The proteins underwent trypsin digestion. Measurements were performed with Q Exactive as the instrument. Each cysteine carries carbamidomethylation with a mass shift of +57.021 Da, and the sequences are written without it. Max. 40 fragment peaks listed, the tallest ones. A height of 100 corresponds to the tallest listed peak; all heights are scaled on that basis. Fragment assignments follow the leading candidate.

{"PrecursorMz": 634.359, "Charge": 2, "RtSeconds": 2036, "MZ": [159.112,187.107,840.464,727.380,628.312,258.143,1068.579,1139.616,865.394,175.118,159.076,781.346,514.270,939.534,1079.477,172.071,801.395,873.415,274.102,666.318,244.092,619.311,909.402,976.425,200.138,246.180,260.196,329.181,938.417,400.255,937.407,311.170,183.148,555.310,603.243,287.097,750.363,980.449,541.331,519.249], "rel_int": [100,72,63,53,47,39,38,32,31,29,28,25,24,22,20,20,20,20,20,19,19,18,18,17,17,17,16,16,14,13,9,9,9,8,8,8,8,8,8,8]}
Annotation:
175.118  y1
200.138  b2
311.170  b3-H2O
329.181  b3
514.270  y6
541.331  b5
628.312  y7
727.380  y8
840.464  y9
939.534  y10
1068.579  y11
1139.616  y12
ID: KAEVLVNGPGAGR, confident
PTMs: none
Calculated monoisotopic mass: 1266.7044 Da
Bond coverage: 8 of 12
Observed mass: 1266.703 Da
Order not fixed by the main ion series: G8-G12